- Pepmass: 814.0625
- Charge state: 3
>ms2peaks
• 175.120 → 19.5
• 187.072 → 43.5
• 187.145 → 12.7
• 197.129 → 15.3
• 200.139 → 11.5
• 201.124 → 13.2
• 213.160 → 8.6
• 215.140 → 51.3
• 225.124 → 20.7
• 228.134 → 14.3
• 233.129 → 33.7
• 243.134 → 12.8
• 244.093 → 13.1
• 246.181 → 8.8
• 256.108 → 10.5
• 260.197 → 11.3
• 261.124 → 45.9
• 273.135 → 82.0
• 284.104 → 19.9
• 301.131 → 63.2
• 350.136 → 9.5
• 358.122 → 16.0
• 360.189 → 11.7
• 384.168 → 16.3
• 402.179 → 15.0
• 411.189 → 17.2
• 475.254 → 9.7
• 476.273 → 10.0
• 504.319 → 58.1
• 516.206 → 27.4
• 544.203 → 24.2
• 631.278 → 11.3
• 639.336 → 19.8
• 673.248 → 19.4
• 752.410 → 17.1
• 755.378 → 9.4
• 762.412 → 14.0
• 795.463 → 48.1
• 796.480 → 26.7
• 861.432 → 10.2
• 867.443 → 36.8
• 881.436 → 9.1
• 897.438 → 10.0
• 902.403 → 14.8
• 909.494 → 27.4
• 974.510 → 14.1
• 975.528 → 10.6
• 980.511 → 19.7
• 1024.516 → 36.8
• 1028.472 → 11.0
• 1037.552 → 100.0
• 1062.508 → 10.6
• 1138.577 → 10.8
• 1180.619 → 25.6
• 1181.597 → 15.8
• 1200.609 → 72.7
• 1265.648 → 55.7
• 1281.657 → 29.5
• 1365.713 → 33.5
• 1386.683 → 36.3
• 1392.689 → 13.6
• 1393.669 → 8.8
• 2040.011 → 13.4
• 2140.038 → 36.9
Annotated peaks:
| m/z | ion |
|---|---|
| 260.197 | y2 +IK |
| 504.319 | y4 +PF |
| 795.463 | y7 +PGH |
| 909.494 | y8 +N |
| 1024.516 | y9 +D |
| 1180.619 | y11 +GV |
| 1281.657 | y12 +T |
| 2140.038 | y19 |
| 301.131 | b2 +NW |
| 402.179 | b3 +T |
| 1392.689 | y13-NH3 |
| 897.438 | y16-NH3^2 |
| 284.104 | b2-NH3 |
| 384.168 | b3-H2O |
| 273.135 | a2 |
Proposed peptide: NWTLDQC(cam)IQTGVDNPGHPFIK, probable
Mods: carbamidomethylation on C7 | Monoisotopic mass: 2439.1641 Da | Mass error: +0.6 ppm | Intensity explained: 32% | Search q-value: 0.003 | From protein: Creatine kinase S-type, mitochondrial (ckmt2a, A0A2R9YJH5) | Location: 83-103 | Protein's organism: Danio rerio | Observed mass: 2439.166 Da

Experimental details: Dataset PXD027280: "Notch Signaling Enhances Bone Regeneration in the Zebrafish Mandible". The sample was obtained from Danio rerio. Conditions of this sample: material: regenerating mandible tissue. Digestion of the proteins employed trypsin. Which instrument? Q Exactive HF. Peaks come from MaxQuant's processed lists, in which most multiply charged fragments are given as 1+.